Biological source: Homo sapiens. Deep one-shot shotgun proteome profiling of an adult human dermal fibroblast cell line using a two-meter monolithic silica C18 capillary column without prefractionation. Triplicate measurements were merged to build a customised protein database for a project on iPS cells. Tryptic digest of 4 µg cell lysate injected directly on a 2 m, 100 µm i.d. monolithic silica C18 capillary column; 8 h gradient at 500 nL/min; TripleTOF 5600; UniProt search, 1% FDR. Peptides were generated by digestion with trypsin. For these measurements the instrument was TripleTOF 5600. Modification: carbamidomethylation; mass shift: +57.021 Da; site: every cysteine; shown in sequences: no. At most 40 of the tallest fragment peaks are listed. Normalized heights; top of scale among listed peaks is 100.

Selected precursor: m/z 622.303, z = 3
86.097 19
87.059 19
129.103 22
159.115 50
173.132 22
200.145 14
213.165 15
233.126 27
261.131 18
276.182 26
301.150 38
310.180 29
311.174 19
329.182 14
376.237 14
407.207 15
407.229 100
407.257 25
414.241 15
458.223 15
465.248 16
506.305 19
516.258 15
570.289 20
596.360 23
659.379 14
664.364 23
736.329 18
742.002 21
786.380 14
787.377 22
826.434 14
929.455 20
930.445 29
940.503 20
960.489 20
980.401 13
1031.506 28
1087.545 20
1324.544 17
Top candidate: SVNLTEQNSNNSAVPYK
Posterior probability: 90%
Modified residues: none; Elemental formula: C78H125N23O30; Matched intensity: 38%; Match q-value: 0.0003; Source protein: Supervillin (SVIL, O95425); Location: 1425-1441; Species: Homo sapiens; Neutral mass: 1863.887 Da; Stretches of unproven order: S1-N3, T5-N11, S12-A13, Y16-K17
Peaks accounted for: y(2) +YK = 310.180; y(3) +P = 407.229; y(4) +V = 506.305; y(6) +SA = 664.364; b(3) +SVN = 301.150; b(4) +L = 414.241; y(1)-H2O = 129.103; a(2) = 159.115; internal-NLT-H2O = 311.174; internal-NLT = 329.182; immonium L/I = 86.097